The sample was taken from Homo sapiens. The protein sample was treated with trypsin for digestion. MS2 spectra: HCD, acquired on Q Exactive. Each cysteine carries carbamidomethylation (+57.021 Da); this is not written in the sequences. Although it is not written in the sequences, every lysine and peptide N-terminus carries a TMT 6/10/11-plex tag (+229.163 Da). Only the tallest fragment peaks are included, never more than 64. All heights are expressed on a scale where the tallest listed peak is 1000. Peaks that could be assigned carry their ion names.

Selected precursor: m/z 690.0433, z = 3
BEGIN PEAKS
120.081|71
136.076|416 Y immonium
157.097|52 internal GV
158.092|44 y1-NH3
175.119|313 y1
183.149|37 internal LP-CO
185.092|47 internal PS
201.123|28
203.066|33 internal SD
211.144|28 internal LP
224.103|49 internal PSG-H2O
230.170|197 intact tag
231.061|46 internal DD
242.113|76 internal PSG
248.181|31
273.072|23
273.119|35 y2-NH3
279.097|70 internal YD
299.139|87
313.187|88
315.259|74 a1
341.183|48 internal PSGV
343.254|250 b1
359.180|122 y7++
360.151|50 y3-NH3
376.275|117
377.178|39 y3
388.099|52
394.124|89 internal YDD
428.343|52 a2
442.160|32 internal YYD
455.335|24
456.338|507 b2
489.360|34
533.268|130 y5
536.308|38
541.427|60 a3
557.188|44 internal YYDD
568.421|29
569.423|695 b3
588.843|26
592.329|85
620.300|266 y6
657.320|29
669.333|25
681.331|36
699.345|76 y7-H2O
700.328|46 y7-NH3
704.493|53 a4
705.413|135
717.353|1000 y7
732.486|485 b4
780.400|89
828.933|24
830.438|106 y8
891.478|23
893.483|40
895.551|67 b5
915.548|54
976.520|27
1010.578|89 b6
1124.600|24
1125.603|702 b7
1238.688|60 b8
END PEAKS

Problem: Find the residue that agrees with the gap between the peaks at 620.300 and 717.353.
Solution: For a gap of 97.053, the match is proline (P), with residue mass 97.053.

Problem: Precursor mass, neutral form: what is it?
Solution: Neutral mass: 2067.108 Da; formula: (m/z − 1.00728) × 3.

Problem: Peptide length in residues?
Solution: The peptide is 16 residues long.

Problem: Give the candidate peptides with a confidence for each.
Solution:
- LLIYYDDLLPSGVSDR | 0.99

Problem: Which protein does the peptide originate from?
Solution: Immunoglobulin lambda variable 1-36 (IGLV1-36, A0A0B4J1U3), residues 66 to 81.

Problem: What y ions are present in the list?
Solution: y1, y3, y5, y6, y7 and y8.